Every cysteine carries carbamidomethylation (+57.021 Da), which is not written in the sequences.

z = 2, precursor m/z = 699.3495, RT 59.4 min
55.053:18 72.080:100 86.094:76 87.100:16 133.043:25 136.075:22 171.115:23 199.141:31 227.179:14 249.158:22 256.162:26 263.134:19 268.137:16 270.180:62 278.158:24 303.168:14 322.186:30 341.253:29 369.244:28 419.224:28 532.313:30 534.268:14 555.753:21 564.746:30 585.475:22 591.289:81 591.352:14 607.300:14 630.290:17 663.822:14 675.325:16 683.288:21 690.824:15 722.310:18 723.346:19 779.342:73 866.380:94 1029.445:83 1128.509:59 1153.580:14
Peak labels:
| m/z | ion |
|---|---|
| 322.186 | y2 |
| 534.268 | y4 |
| 591.289 | y5 |
| 779.342 | y7 |
| 866.380 | y8 |
| 1029.445 | y9 |
| 1128.509 | y10 |
| 171.115 | b2 |
| 270.180 | b3 |
| 369.244 | b4 |
| 532.313 | b5 |
| 555.753 | y10-H2O 2+ |
| 341.253 | a4 |
| 690.824 | prec-NH3 2+ |
| 72.080 | immonium V |
| 86.094 | immonium L/I |
| 136.075 | immonium Y |
Possible sequences: {"IGVVYSGMGPDFR": 0.99}
Chemical formula: C63H96N16O18S
Monoisotopic mass: 1396.6809 Da
Mass error: +2.5 ppm
Share of listed intensity explained: 65%
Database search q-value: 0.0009
Source protein: Proteasome subunit alpha type (L484_009634, W9R4F2)
Position in protein: 72-84
Precursor neutral mass: 1396.684 Da
Cleavage: one end was not made by the enzyme
Order taken from the database: I1-G2, G7-M8, P10-D11, F12-R13

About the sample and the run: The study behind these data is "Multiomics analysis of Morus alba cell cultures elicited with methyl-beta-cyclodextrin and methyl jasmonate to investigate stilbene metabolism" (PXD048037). The sample analysed here came from Morus alba. The sample: material: suspension culture cells; extract: total protein, phenol extraction, tryptic digest. Protease: trypsin. Recorded with CID fragmentation (instrument: 6550 iFunnel Q-TOF LC/MS).